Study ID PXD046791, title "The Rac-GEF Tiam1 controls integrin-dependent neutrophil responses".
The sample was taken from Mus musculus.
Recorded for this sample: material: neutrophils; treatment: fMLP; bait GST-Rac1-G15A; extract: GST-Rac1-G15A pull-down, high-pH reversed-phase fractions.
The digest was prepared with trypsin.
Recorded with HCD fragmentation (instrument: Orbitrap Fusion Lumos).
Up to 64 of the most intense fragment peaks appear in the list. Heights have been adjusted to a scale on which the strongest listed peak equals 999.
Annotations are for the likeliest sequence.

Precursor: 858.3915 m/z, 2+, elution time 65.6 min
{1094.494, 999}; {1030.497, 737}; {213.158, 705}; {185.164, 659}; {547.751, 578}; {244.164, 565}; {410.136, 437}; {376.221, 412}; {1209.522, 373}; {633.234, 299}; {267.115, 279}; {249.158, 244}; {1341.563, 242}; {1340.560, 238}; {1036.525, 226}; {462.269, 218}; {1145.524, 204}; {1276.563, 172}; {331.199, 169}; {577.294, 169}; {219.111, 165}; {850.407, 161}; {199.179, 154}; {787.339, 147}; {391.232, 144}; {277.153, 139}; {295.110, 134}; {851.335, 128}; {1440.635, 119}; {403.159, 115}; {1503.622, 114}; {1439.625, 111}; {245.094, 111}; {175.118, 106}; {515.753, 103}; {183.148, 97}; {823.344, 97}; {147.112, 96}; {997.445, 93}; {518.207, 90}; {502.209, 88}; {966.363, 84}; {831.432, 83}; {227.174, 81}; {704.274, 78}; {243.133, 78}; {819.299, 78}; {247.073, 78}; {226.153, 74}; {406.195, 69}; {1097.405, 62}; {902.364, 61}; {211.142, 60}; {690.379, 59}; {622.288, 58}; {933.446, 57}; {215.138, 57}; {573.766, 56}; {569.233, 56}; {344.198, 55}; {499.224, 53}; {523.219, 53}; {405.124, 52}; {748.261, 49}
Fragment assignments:
- 147.112: y1
- 185.164: a2
- 213.158: b2
- 219.111: internal AF
- 226.153: y2-H2O
- 244.164: y2
- 245.094: internal PM[Oxidation]
- 247.073: internal MD
- 249.158: internal LY-CO
- 267.115: internal YM-CO
- 277.153: internal LY
- 295.110: internal YM
- 376.221: b3
- 391.232: y3
- 405.124: internal PM[Oxidation]C[Carbamidomethyl]
- 410.136: internal YMD
- 462.269: y4
- 499.224: y8^2
- 515.753: y9-CH4SO^2
- 518.207: internal PM[Oxidation]C[Carbamidomethyl]L
- 523.219: internal LYMD
- 547.751: y9^2
- 577.294: y5
- 622.288: b5
- 633.234: internal PM[Oxidation]C[Carbamidomethyl]LD
- 690.379: y6
- 704.274: internal PM[Oxidation]C[Carbamidomethyl]LDA
- 850.407: y7
- 933.446: y8-CH4SO
- 997.445: y8
- 1030.497: y9-CH4SO
- 1094.494: y9
- 1145.524: y10-CH4SO
- 1209.522: y10
- 1276.563: y11-CH4SO
- 1340.560: y11
- 1341.563: y11 iso1
- 1439.625: y12-CH4SO
- 1440.635: y12-CH4SO iso1
- 1503.622: y12
Interpretation: VLYMDPM[Oxidation]C[Carbamidomethyl]LDAFPK
How sure: high
PTMs: oxidation on M7 and carbamidomethylation on C8 | Precursor error: -4.9 ppm | Share of listed intensity explained: 81% | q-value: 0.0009 | Observed mass: 1714.768 Da | Termini: one end was not made by the enzyme | Stretches of unproven order: V1-L2